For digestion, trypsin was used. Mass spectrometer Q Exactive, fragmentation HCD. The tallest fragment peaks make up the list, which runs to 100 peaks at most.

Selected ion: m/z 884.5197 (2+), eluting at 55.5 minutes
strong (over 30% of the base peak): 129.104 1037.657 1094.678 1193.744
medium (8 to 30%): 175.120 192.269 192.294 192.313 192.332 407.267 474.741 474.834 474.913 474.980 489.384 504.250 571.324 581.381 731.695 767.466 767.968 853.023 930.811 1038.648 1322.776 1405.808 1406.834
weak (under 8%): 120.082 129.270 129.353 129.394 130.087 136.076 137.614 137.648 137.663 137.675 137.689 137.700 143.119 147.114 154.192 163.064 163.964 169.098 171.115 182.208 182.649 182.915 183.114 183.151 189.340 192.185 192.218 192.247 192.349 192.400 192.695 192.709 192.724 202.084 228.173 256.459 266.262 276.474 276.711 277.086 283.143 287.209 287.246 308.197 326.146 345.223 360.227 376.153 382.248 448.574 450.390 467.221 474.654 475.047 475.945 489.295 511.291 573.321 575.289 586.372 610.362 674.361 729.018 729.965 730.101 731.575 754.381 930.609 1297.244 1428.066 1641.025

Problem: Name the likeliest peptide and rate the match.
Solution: AVKM(+15.99)EVGPQLLLQAVR (99%)

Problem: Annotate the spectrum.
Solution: 1094.678: y10 | 1037.657: y9 | 1193.744: y11 | 1322.776: y12 | 175.120: y1 | 504.250: internal VKM(+15.99)E | 1405.808: b13-H2O | 610.362: b6-CH4SO | 575.289: b5 | 586.372: y5 | 511.291: b5-CH4SO | 382.248: b4-CH4SO | 345.223: y3 | 674.361: b6 | 143.119: a2 | 283.143: internal GPQ | 171.115: b2

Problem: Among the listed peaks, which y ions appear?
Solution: y1, y3, y5, y9, y10, y11 and y12.

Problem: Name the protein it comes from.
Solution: Structure-specific endonuclease subunit SLX4 (SLX4, Q8IY92), residues 357 to 372.

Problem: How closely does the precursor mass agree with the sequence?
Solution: The m/z should be 884.5111 in theory, so the error is +9.7 ppm.

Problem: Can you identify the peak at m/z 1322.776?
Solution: The peak at m/z 1322.776 belongs to y12, i.e. the last 12 residues (EVGPQLLLQAVR), charge 1+.